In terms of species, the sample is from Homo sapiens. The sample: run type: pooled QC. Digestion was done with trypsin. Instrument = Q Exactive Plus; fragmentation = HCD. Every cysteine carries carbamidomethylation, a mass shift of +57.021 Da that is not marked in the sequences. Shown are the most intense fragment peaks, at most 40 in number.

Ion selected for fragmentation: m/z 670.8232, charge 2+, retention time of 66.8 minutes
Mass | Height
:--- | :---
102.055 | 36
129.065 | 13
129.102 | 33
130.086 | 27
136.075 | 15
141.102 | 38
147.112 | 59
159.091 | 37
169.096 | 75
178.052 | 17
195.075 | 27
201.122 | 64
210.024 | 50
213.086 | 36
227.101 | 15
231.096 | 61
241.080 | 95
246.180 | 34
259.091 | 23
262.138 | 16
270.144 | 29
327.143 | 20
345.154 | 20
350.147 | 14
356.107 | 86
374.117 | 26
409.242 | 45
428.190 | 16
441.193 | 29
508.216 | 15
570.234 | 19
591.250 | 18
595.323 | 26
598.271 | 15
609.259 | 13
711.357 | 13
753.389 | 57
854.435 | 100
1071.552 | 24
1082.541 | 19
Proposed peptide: EEDITGTWYVK
Match probability: 99%
Modifications: none
Precursor error: +1.7 ppm
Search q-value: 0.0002
Neutral mass: 1339.632 Da
Labelled peaks: 854.435 = y7, 241.080 = b2-H2O, 356.107 = b3-H2O, 231.096 = a2, 147.112 = y1, 753.389 = y6, 409.242 = y3, 159.091 = Imm-W, 102.055 = a1, 246.180 = y2, 129.102 = y1-H2O, 130.086 = y1-NH3, 595.323 = y4, 374.117 = b3, 259.091 = b2, 327.143 = internal GTW-H2O, 345.154 = internal GTW, 1082.541 = y9, 570.234 = b5-H2O, 136.075 = Imm-Y, 508.216 = internal GTWY, 350.147 = internal WY